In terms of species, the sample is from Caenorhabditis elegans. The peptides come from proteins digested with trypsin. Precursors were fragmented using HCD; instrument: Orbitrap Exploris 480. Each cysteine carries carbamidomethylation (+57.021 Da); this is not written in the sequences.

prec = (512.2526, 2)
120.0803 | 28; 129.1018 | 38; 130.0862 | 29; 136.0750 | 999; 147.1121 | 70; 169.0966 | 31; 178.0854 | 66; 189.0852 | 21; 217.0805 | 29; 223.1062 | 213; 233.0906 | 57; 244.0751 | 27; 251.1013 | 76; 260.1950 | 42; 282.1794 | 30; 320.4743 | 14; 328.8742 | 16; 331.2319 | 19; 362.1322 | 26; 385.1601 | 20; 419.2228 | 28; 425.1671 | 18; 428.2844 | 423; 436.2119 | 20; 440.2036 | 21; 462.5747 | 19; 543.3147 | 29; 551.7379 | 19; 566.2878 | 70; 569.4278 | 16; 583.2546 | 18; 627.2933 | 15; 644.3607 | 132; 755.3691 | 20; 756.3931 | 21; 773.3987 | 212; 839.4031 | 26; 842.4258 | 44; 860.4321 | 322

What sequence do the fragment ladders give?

The neutral mass is 1022.491 Da for the 2+ precursor at m/z 512.2526.

Reading the y ions from the C-terminus, with water plus a proton (19.018) as the start:
y1 147.1121: +128.0943 = K
y2 260.1950: +113.0829 = L/I
y3 331.2319: +71.0369 = A
y4 428.2844: +97.0525 = P
y5 543.3147: +115.0303 = D
y6 644.3607: +101.0460 = T
y7 773.3987: +129.0380 = E
y8 860.4321: +87.0334 = S
MH+ minus the last y ion: 163.07 = Y

Record: peptide YSETDPALK, matched; mass 1022.492 Da, calculated. The steps do not tell L from I, so the letters chosen there are not shown by the ladders.

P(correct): 0.99
Annotation: 136.0750 -> Imm-Y; 428.2844 -> y4; 860.4321 -> y8; 223.1062 -> a2; 773.3987 -> y7; 644.3607 -> y6; 251.1013 -> b2; 147.1121 -> y1; 233.0906 -> b2-H2O; 842.4258 -> y8-H2O; 260.1950 -> y2; 129.1018 -> y1-H2O; 169.0966 -> int PA; 282.1794 -> int PAL; 217.0805 -> int SE; 543.3147 -> y5; 130.0862 -> y1-NH3; 362.1322 -> b3-H2O; 189.0852 -> int SE-CO; 331.2319 -> y3